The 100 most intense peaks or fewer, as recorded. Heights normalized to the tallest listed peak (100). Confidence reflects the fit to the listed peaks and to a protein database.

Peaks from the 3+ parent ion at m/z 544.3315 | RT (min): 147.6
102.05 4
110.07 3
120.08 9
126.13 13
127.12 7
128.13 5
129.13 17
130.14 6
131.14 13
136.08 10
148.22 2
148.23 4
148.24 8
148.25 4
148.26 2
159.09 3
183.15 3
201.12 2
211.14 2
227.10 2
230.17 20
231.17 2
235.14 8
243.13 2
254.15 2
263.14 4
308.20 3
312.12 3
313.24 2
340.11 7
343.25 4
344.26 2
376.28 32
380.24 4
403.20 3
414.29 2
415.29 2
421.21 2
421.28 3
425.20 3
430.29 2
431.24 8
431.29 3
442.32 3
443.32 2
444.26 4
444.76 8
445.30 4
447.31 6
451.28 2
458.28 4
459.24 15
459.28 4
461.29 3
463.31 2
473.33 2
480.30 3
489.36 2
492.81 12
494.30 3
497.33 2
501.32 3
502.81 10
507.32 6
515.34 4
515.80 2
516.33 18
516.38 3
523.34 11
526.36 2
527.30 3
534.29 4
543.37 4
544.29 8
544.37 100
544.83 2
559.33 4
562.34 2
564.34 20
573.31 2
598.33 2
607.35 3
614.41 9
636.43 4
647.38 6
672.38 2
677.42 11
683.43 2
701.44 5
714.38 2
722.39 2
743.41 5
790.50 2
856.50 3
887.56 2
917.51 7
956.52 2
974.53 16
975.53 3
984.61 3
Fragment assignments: 126.13 = reporter, 127.12 = reporter, 128.13 = reporter, 129.13 = reporter, 130.14 = reporter, 131.14 = reporter, 136.08 = Imm-Y, 230.17 = tag ion, 231.17 = tag ion 13C, 235.14 = a_2, 263.14 = b_2, 308.20 = int(IPP), 376.28 = y_1, 421.28 = int(IPPI), 492.81 = y_7^2, 507.32 = y_2, 534.29 = b_5, 564.34 = y_3, 647.38 = b_6, 677.42 = y_4, 790.50 = y_5, 887.56 = y_6, 984.61 = y_7
Sequence: YVISAIPPILGMK(tmt) - 99%
Modified residues: a TMT 6/10/11-plex tag on K13
Formula: C75[13C]4H132N15[15N]O18S
Theoretical neutral mass: 1629.9731 Da
Mass error: -0.2 ppm
Matched intensity: 34%
Protein's organism: Felis catus
Observed mass: 1629.973 Da

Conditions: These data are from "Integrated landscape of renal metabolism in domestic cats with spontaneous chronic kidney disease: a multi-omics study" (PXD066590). The sample was taken from Felis catus. Digestion enzyme: trypsin. The instrument in this experiment was Orbitrap Fusion Lumos.